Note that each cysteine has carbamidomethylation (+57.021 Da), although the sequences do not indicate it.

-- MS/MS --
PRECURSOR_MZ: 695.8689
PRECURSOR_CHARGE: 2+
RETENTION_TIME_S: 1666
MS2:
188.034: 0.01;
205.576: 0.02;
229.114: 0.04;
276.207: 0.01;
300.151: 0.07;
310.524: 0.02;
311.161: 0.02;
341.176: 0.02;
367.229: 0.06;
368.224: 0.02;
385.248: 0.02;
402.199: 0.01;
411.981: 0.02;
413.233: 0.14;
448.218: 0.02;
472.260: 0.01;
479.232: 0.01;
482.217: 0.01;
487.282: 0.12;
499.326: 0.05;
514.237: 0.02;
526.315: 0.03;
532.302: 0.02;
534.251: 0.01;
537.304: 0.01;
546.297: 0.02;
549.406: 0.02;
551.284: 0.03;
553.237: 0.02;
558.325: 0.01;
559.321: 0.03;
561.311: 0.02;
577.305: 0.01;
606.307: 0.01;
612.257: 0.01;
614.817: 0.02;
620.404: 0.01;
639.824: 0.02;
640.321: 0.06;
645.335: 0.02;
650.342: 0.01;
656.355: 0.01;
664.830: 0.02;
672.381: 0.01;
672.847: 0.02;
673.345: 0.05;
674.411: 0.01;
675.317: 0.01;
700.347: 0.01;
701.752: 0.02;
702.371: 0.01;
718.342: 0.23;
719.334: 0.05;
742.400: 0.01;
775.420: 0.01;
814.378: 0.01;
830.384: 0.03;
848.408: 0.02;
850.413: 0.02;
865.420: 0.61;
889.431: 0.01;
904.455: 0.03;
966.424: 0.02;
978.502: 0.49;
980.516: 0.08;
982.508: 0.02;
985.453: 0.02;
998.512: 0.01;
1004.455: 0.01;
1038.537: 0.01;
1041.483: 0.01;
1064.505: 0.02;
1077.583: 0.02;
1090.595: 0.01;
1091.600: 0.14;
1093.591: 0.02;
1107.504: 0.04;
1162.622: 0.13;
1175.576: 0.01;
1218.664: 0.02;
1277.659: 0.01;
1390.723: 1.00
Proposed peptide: IDALIFCAPDKK [0.99]
PTMs: only the fixed ones | Formula: C63H103N15O18S | Calculated monoisotopic mass: 1389.7326 Da | Precursor mass error: -6.7 ppm | Cleavages seen: 8 of 11 | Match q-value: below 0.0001 | Source protein: glutathione transferase (PDIGIT_LOCUS4452, A0A9W4UBV0) | Taxon: Periconia digitata | Neutral mass: 1389.723 Da | Order not fixed by the main ion series: P9-K12
Annotation: {"y4": 487.282, "y5": 558.325, "y6": 718.342, "y7": 865.420, "y8": 978.502, "y9": 1091.600, "y9^2+": 546.297, "y10": 1162.622, "y11": 1277.659, "b2": 229.114, "b3": 300.151, "b4": 413.233, "b5": 526.315, "b8": 904.455, "y6-H2O": 700.347, "y7-NH3": 848.408, "y9-H2O^2+": 537.304, "precursor": 1390.723}

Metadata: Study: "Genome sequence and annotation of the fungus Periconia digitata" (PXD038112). The biological source of the sample is Periconia digitata. Conditions of this sample: strain: Y3 (CNCM I-4278); material: mycelium. The proteins were cleaved with trypsin. The mass spectrometer used for acquisition was timsTOF Pro.